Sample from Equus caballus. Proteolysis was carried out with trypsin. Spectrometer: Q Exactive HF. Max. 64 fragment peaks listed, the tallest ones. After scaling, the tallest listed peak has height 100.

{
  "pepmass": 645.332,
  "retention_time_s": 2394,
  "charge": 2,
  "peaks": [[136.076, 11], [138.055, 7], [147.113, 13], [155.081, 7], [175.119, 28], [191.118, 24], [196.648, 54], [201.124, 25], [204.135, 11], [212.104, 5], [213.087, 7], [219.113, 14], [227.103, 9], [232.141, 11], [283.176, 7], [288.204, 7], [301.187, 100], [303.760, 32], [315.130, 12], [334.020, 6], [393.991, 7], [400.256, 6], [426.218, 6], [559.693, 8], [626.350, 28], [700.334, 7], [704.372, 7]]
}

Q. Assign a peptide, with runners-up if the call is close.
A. FAAAM[Oxidation]GVPEVPGK
Probability: 0.99

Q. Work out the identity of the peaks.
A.
- 147.113: y(1)
- 155.081: int. PG
- 191.118: a(2)
- 204.135: y(2)
- 219.113: b(2)
- 227.103: int. PE
- 283.176: y(3)-18
- 301.187: y(3)
- 400.256: y(4)
- 626.350: y(6)

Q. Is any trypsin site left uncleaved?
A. None present.